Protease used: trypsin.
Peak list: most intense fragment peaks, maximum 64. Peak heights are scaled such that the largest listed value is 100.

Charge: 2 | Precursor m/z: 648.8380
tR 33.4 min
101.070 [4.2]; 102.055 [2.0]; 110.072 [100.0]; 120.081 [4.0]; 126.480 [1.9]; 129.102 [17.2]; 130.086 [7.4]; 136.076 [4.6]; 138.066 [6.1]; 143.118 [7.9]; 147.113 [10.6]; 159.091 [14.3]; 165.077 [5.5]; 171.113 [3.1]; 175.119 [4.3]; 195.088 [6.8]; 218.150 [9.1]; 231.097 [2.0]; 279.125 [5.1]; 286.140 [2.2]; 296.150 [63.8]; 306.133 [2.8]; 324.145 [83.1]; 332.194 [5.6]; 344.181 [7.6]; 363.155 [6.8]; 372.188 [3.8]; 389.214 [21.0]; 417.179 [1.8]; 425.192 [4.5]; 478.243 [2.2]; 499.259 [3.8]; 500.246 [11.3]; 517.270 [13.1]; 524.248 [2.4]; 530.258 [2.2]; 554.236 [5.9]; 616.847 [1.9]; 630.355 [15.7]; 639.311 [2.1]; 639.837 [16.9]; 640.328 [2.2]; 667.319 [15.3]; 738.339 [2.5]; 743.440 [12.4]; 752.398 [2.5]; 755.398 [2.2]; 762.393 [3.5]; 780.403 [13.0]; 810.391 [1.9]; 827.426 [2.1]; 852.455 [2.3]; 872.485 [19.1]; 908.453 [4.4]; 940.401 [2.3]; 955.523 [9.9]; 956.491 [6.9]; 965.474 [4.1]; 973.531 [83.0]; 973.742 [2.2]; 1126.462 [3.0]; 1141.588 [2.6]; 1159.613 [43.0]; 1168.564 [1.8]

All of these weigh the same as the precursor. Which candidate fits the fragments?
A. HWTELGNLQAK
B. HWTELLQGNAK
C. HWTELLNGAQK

Candidate B. The b and y ion matches total 11 for A, 17 for B and 12 for C.

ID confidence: 0.99
Fragment assignments: imm. Q 101.070, imm. E 102.055, imm. H 110.072, y1-H2O+ 129.102, y1-NH3+ 130.086, y1+ 147.113, imm. W 159.091, y2+ 218.150, int TE 231.097, a2+ 296.150, b2-H2O+ 306.133, b2+ 324.145, y3+ 332.194, int TEL 344.181, y4-NH3+ 372.188, y4+ 389.214, int WTE 417.179, b3+ 425.192, y5-NH3+ 500.246, y5+ 517.270, int WTEL 530.258, b4+ 554.236, y6+ 630.355, precursor-H2O++ 639.837, precursor-NH3++ 640.328, b5+ 667.319, y7+ 743.440, b6-H2O+ 762.393, b6+ 780.403, y8+ 872.485, b7+ 908.453, y9-H2O+ 955.523, b8+ 965.474, y9+ 973.531, y10+ 1159.613